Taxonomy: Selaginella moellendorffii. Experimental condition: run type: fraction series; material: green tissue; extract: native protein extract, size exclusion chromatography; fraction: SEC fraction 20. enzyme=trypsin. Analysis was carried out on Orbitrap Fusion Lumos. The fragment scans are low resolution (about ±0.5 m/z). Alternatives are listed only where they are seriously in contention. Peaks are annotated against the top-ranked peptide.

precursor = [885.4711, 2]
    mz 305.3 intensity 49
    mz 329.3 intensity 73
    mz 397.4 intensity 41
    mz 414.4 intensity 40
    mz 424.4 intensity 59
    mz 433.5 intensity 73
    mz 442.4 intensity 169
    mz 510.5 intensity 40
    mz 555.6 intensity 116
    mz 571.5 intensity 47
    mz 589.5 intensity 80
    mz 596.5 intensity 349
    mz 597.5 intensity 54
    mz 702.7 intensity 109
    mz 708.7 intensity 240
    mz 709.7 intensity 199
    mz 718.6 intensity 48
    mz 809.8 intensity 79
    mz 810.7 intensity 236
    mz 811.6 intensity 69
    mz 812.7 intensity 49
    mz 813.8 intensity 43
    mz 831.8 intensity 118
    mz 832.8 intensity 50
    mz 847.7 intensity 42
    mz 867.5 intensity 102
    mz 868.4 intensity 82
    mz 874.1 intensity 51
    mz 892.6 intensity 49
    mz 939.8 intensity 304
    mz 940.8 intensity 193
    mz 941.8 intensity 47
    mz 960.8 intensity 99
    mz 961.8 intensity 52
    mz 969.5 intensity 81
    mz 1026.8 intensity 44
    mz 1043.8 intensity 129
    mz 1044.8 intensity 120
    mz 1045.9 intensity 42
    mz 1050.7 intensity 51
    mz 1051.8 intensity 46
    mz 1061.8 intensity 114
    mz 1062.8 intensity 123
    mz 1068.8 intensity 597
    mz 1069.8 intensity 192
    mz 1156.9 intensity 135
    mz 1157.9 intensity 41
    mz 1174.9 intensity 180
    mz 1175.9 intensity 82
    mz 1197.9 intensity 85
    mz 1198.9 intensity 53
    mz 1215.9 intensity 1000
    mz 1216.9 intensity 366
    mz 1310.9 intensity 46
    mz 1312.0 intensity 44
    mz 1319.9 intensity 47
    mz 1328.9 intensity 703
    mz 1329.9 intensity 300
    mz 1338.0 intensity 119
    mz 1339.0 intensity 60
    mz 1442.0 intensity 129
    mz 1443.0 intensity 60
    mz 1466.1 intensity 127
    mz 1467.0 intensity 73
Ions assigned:
y4: 433.5
y5: 596.5
y6: 709.7
y7: 810.7
y8: 939.8
y9: 1068.8
y10: 1215.9
y11: 1328.9
y12: 1442.0
b4: 329.3
b5: 442.4
b6: 555.6
b7: 702.7
b8: 831.8
b9: 960.8
b10: 1061.8
b11: 1174.9
b12: 1338.0
b13: 1466.1
y9-H2O: 1050.7
y11-H2O: 1310.9
b5-H2O: 424.4
b10-H2O: 1043.8
b11-H2O: 1156.9
b12-H2O: 1319.9
y5 M+1: 597.5
y7 M+1: 811.6
b8 M+1: 832.8
y8 M+1: 940.8
b9 M+1: 961.8
y9 M+1: 1069.8
b11-H2O M+1: 1157.9
b11 M+1: 1175.9
y10 M+1: 1216.9
y11 M+1: 1329.9
b12 M+1: 1339.0
y12 M+1: 1443.0
b13 M+1: 1467.0
First choice: ISGAILFEETLYQSAK, 99%
PTMs: none | Molecular formula: C81H128N18O26 | Calculated mass: 1768.9247 Da | Cleavages seen: 10 of 15 | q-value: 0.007 | Source protein: Fructose-bisphosphate aldolase (SELMODRAFT_227983, D8RHD1) | Taxon: Selaginella moellendorffii | Order taken from the database: I1-A4, S14-K16